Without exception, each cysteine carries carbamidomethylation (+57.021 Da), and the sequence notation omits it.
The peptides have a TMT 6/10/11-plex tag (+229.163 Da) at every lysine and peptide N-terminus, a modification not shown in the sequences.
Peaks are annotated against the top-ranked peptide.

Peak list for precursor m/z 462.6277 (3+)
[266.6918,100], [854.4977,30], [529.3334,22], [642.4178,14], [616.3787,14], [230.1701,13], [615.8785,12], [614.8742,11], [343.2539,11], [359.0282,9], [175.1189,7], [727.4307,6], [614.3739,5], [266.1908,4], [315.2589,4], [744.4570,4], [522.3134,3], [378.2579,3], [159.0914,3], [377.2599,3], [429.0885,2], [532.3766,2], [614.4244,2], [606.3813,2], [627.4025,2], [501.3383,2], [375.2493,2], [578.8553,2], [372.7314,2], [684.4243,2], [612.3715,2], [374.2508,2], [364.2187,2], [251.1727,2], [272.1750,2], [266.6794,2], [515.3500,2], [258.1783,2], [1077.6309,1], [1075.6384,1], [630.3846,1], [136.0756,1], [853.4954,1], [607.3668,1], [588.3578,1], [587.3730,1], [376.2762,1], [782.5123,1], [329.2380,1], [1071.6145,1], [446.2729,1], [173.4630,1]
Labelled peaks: y1 175.12; y2 532.38; y2 2+ 266.69; y4 744.46; y4 2+ 372.73; y6 2+ 522.31; b1 343.25; b2 529.33; b3 642.42; b5 854.50; b6 2+ 606.38; y2-NH3 515.35; y2-NH3 2+ 258.18; y4-NH3 727.43; y4-NH3 2+ 364.22; a1 315.26; a2 501.34; a3 614.42; W immonium 159.09; whole tag 230.17
Proposed peptide: LWIPDKR (high)
Calculated monoisotopic mass: 1384.8597 Da | Explained intensity: 70% | Backbone bonds with an ion: 5 of 6 | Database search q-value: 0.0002 | Protein: POC1 centriolar protein homolog B (POC1B, Q8TC44) | Protein positions: 86-92 | Species: Homo sapiens | Observed mass: 1384.861 Da | Residues the ladder does not order: P4-D5

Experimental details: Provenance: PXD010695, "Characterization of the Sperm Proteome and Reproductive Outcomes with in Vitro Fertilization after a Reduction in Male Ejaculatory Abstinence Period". Sampled organism(s): Homo sapiens. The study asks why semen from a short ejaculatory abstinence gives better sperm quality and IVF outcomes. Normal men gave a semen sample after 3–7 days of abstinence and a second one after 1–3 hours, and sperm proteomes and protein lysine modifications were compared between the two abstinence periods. Sample conditions: material: sperm from semen; clinical group: normal. The digestion used trypsin. Acquisition details: instrument Orbitrap Fusion, fragmentation HCD.